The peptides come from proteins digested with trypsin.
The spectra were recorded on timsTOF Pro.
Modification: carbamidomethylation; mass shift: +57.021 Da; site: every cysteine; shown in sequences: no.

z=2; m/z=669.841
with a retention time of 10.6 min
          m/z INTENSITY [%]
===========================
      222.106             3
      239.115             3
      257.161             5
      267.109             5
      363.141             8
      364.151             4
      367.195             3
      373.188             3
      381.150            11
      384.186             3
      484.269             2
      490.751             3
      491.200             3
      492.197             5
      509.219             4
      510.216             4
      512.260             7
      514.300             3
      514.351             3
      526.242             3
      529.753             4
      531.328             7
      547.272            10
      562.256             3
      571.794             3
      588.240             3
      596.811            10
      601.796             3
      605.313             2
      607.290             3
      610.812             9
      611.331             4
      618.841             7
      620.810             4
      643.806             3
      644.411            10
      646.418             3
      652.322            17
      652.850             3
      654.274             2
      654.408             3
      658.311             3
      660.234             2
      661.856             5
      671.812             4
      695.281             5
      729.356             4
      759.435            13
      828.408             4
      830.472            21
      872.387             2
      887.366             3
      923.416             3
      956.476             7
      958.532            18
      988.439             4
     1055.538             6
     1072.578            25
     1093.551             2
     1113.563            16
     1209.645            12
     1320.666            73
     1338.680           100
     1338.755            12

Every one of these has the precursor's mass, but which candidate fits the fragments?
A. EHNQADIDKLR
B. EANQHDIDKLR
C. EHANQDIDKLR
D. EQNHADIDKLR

Answer: A

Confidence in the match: almost certain, 99%
Peak identities:
- 239.115: a2
- 267.109: b2
- 363.141: b3-H2O
- 381.150: b3
- 491.200: b4-H2O
- 509.219: b4
- 514.300: y4-NH3
- 526.242: b9++
- 531.328: y4
- 596.811: y10-NH3++
- 605.313: y10++
- 644.411: y5
- 695.281: b6
- 759.435: y6
- 830.472: y7
- 958.532: y8
- 1055.538: y9-NH3
- 1072.578: y9
- 1209.645: y10
- 1338.680: parent